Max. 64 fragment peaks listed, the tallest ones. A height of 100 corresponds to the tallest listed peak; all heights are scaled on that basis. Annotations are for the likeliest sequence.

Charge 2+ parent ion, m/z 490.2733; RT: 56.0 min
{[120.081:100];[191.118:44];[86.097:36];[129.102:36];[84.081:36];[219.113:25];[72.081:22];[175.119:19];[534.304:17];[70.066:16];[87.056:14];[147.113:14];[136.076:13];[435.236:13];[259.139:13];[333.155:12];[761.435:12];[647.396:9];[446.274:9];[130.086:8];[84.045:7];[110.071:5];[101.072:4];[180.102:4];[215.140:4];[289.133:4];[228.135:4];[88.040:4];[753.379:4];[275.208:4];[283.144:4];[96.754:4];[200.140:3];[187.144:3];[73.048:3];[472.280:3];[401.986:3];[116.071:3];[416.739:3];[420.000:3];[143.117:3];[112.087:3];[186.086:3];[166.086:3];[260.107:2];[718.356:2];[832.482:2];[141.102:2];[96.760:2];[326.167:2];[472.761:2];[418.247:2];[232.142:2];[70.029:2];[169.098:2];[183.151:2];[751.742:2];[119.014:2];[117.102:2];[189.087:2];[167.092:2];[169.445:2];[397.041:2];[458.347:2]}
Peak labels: 147.113 is y1+ +K; 275.208 is y2+ +K; 435.236 is y3+ +C[+57.0215]; 534.304 is y4+ +V; 647.396 is y5+ +I; 761.435 is y6+ +N; 832.482 is y7+ +A; 416.739 is y7++; 219.113 is b2+ +FA; 333.155 is b3+ +N; 129.102 is y1-H2O+; 130.086 is y1-NH3+; 191.118 is a2+; 186.086 is AN internal; 200.140 is NI-CO internal; 228.135 is NI internal; 260.107 is VC[+57.0215] internal; 289.133 is C[+57.0215]K internal; 72.081 is immonium V; 84.081 is immonium K-NH3; 86.097 is immonium L/I; 87.056 is immonium N; 120.081 is immonium F
Best match: FANIVC[+57.0215]KK
Estimated probability: 0.99
Other candidates: none close
Modifications: carbamidomethylation on C6
Precursor error: -0.0 ppm
Bonds covered: 7 of 7
Protein: Small ribosomal subunit protein uS13 (TRIADDRAFT_35456, B3RN79)
Protein positions: 41-48
Measured neutral mass: 978.532 Da

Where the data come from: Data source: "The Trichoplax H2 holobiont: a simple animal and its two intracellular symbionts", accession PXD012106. Material from Trichoplax sp. H2 was analysed. The sample: material: whole animals. Protein digestion was performed with trypsin. Instrument: Q Exactive, HCD.